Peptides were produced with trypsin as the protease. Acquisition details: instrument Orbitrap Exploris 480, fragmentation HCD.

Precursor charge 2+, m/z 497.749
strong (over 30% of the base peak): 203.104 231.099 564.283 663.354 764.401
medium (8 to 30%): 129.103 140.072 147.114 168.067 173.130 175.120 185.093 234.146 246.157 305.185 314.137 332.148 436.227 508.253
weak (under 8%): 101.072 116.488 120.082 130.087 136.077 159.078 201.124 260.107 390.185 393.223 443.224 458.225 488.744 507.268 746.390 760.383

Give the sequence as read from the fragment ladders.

The precursor appears at m/z 497.749 with charge 2+; its neutral mass is 993.483 Da.

y ladder as read from the C-terminus, with water plus a proton (19.018) as the base:
y1 147.114: +128.096 = K
y2 234.146: +87.032 = S
y3 305.185: +71.039 = A
y4 436.227: +131.042 = M
y5 507.268: +71.041 = A
y6 564.283: +57.015 = G
y7 663.354: +99.071 = V
y8 764.401: +101.047 = T
Final y -> MH+: 230.09 = a gap consistent with E + T, or M + V

From the N-terminus, the b series, with one proton (1.007) as its origin:
b2 231.099: +230.092 = a gap consistent with E + T, or M + V
b3 332.148: +101.049 = T

Reading, N- to C-terminus: (230.092 Da)TVGAMASK (unresolved stretches are given as masses).

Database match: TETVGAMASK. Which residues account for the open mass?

- TE: calculated 230.090, observed 230.092
The whole peptide comes to 993.480 Da, against 993.483 measured.

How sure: very strong, 99%
Annotated peaks:
mz,ion
147.114,y1
234.146,y2
305.185,y3
436.227,y4
507.268,y5
564.283,y6
663.354,y7
764.401,y8
231.099,b2
332.148,b3
129.103,y1-H2O
130.087,y1-NH3
746.390,y8-H2O
314.137,b3-H2O
203.104,a2
488.744,parent-H2O²⁺
159.078,int AS
173.130,int TV-CO
201.124,int TV
260.107,int GAM